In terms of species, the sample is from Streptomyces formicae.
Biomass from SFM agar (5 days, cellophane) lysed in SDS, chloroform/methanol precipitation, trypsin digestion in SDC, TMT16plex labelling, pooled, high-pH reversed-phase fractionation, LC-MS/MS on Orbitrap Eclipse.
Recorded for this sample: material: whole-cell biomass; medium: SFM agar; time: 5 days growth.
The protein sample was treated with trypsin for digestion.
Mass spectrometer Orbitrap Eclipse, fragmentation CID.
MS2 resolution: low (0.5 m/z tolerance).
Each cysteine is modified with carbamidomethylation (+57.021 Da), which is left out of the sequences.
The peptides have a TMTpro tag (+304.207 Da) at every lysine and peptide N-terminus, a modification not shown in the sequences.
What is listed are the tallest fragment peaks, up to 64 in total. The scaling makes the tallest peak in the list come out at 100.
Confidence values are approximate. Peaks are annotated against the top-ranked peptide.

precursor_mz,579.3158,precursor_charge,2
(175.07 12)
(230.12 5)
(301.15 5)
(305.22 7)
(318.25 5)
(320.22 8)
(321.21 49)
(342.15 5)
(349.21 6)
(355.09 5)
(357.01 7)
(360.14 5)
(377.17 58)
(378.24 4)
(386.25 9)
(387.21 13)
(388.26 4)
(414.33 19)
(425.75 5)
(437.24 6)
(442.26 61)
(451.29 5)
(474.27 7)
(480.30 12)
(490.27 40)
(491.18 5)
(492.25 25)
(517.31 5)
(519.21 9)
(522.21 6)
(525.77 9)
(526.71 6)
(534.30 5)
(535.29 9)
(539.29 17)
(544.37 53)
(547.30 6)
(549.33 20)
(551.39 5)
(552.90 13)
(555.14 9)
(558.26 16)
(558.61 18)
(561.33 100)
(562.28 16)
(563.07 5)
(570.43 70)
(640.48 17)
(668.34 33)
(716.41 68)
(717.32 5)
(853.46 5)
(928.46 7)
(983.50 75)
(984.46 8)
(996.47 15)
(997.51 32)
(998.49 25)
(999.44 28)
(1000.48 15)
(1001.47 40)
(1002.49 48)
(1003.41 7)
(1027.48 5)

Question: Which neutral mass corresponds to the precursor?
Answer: Applying (m/z − 1.00728) × 2 yields 1156.617 Da.

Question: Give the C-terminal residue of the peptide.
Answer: Residue: arginine (R).

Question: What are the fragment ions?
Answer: {"175.07": "y1 +R", "490.27": "y4 +SLD", "716.41": "y6 +PE", "442.26": "b1 +H", "539.29": "b2 +P", "668.34": "b3 +E", "983.50": "b6 +SLD", "492.25": "b6^2", "386.25": "y3-NH3", "301.15": "y5-H2O^2", "414.33": "a1", "640.48": "a3", "570.43": "parent-H2O^2", "491.18": "y4 13C", "717.32": "y6 13C", "984.46": "b6 13C"}

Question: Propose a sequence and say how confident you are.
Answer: HPESLDR (0.98)

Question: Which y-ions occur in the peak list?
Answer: y1, y4 and y6.

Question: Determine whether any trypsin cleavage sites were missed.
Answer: There are none.

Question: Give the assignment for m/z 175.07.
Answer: That's y1 at m/z 175.07, in other words the last residue (R), charge 1+.